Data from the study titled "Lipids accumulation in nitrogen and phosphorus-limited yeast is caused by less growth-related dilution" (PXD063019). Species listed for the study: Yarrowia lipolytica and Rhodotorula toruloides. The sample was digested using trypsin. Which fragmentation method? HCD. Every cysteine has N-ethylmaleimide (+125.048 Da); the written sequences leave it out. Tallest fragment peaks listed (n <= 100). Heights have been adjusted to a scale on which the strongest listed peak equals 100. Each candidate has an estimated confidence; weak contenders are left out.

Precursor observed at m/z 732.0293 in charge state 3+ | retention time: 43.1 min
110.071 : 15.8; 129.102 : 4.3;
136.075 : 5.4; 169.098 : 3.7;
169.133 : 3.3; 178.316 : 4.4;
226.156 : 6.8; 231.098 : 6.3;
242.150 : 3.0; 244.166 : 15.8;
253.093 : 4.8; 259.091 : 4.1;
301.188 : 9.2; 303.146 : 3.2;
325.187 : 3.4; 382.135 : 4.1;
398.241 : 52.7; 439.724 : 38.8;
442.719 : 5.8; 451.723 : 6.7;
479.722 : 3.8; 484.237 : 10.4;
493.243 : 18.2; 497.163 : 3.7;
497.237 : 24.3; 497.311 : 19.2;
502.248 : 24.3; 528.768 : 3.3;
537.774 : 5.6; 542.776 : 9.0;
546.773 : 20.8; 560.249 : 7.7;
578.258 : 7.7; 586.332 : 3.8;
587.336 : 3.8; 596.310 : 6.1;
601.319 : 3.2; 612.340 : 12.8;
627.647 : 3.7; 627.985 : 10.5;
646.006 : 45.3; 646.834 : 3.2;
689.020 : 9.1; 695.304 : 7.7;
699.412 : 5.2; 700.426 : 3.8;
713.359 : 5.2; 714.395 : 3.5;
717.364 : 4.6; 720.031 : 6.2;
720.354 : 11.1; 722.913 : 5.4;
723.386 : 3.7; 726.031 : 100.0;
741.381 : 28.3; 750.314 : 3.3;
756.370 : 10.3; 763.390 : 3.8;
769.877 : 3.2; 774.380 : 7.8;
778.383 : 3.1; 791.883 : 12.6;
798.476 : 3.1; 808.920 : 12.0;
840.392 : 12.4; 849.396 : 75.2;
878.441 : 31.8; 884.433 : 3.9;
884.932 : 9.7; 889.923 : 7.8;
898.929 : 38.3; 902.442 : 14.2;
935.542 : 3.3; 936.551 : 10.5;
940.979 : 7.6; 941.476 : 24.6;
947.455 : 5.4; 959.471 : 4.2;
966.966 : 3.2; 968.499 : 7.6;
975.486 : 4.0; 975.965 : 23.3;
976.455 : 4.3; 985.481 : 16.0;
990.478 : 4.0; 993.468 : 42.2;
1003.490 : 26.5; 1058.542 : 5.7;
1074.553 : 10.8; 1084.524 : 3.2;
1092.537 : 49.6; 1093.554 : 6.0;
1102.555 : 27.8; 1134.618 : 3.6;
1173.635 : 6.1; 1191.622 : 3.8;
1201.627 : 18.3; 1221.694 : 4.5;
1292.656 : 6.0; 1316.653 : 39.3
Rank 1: EEYRPVQTVVDHEDVPGPK [99%]
Modifications: none; Chemical formula: C96H148N26O33; Calculated mass: 2193.0702 Da; Error: -1.9 ppm; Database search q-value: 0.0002; Observed mass: 2193.066 Da; Order not shown by the fragments: Y3-R4, P5-V6, P18-K19
Explained peaks:
- 726.031: prec-18^3
- 849.396: b14^2
- 398.241: y4
- 1092.537: y10
- 646.006: y17^3
- 993.468: y9
- 1316.653: b11
- 439.724: y8^2
- 898.929: b15^2
- 878.441: y8
- 741.381: y7
- 1102.555: b9
- 1003.490: b8
- 502.248: b8^2
- 497.237: y9^2
- 975.965: b17^2
- 546.773: y10^2
- 497.311: y5
- 1201.627: b10
- 493.243: b8-18^2
- 985.481: b8-18
- 244.166: y2
- 110.071: imm. H
- 902.442: b7
- 612.340: y6
- 791.883: b13^2
- 840.392: b14-18^2
- 808.920: y15^2
- 756.370: b6-18
- 301.188: y3
- 689.020: y18^3
- 542.776: b9-18^2
- 774.380: b6
- 889.923: b15-18^2
- 560.249: b4-18
- 578.258: b4
- 968.499: y17^2
- 226.156: y2-18
- 451.723: b7^2
- 231.098: a2
- 596.310: y11^2
- 1173.635: a10
- 1292.656: y12
- 442.719: b7-18^2
- 136.075: imm. Y
- 947.455: b16^2
- 253.093: internal DH
- 129.102: y1-18
- 259.091: b2
- 382.135: internal DHE
- 884.433: b7-18
- 497.163: internal DHED
- 325.187: internal PVQ
- 646.834: y12^2
- 966.966: b17-18^2
- 601.319: b10^2